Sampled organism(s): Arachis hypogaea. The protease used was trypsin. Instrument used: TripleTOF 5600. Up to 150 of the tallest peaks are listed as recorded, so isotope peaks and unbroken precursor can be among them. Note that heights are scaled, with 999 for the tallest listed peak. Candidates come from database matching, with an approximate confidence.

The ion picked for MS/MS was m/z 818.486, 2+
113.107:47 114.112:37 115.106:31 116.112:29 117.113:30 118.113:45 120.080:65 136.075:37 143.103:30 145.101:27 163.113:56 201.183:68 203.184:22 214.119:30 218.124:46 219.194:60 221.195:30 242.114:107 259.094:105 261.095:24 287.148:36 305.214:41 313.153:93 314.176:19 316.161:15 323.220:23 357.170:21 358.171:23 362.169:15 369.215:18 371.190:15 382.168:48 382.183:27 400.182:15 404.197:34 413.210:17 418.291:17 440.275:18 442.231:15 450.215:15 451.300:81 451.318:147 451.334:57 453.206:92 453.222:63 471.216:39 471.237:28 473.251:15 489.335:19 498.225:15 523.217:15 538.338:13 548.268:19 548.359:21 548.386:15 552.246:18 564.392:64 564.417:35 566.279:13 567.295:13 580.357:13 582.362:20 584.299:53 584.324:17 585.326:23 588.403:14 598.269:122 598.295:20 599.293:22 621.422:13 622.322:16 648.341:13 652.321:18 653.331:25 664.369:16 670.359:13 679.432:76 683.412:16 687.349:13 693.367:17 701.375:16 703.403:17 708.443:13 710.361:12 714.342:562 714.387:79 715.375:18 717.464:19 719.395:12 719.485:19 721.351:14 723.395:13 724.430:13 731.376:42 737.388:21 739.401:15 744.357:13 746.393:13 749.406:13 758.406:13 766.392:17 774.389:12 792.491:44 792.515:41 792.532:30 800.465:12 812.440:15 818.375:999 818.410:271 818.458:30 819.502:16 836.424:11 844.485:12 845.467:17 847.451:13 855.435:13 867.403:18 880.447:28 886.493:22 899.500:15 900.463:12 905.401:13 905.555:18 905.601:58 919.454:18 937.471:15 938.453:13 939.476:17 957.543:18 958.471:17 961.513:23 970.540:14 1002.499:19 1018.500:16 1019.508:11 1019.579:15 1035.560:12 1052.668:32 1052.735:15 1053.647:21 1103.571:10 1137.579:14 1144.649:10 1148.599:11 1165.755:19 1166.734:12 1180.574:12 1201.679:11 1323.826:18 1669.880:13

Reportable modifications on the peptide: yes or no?
Yes, record acetylation on the N-terminus and an iTRAQ 8-plex tag on K13.

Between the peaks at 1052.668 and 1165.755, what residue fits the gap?
gap=113.087; residue=leucine or isoleucine (L/I); residue mass=113.084

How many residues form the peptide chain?
Its length is 13 residues.

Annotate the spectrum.
y1 +K[iTRAQ8plex]	451.32
y2 +I	564.39
y3 +D	679.43
y4 +L	792.52
y5 +L	905.60
y6 +F	1052.67
y7 +L	1165.76
y9 +SA	1323.83
b3 +[Acetyl]-AGA	242.11
b4 +A	313.15
b5 +S	400.18
b6 +A	471.22
b7 +L	584.30
b8 +F	731.38
b10 +LL	957.54
b5-18	382.17
b6-18	453.21
a3	214.12
intact tag	305.21
reporter	113.11
reporter	114.11
reporter	115.11
reporter	116.11
reporter	117.11
reporter	118.11

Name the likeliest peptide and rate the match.
[Acetyl]-AGAASALFLLDIK[iTRAQ8plex] (firm, 99%)

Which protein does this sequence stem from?
MHD domain-containing protein (Ahy_A03g011140, A0A445DPR4), residues 2 to 14 (shared; other genes: 1).

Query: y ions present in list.
y1, y2, y3, y4, y5, y6, y7 and y9.

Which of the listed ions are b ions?
b3, b4, b5, b6, b7, b8 and b10.

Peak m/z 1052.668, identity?
m/z: 1052.668 | Ion: y6 | Description: the last 6 residues (FLLDIK), charge 1+